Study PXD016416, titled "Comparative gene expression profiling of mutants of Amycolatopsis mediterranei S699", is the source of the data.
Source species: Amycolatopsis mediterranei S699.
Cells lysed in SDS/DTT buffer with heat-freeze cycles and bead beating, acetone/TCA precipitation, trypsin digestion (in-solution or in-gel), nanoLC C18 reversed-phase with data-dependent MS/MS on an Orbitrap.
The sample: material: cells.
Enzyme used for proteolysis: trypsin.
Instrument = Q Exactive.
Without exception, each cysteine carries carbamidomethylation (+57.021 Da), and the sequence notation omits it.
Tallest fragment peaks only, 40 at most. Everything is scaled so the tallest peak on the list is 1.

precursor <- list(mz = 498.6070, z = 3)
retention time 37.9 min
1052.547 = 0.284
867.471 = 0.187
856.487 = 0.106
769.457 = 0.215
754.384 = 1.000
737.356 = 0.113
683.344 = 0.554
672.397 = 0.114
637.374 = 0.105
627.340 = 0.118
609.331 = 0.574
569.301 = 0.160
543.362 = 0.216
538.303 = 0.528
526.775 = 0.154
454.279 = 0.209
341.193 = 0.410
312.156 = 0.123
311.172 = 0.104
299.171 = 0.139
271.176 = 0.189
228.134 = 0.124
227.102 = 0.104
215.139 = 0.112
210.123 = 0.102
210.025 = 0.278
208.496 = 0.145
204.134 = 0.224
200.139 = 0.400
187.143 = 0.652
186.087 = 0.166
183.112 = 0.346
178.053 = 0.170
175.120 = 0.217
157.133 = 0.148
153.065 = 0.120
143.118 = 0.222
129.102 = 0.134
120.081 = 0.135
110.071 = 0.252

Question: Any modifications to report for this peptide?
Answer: Modifications to report: none.

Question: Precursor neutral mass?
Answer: 1492.799 Da, which is the difference m/z − 1.00728 multiplied by 3.

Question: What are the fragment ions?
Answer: 204.134 (y2), 341.193 (y3), 454.279 (y4), 569.301 (y5), 683.344 (y6), 754.384 (y7), 867.471 (y8), 1052.547 (y11), 526.775 (y11²⁺), 228.134 (b2), 627.340 (b7), 129.102 (y1-H2O), 737.356 (y7-NH3), 210.123 (b2-H2O), 311.172 (b3-H2O), 312.156 (b3-NH3), 538.303 (b6-H2O), 609.331 (b7-H2O), 200.139 (a2), 186.087 (AN internal), 187.143 (TI-CO internal), 215.139 (TI internal), 299.171 (IAN internal), 110.071 (imm. H)

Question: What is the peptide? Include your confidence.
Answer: QVTIGGAIANDIHGK
Probability: 0.99

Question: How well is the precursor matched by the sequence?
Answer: The theoretical value, m/z 498.6072, yields a relative error of -0.4 ppm.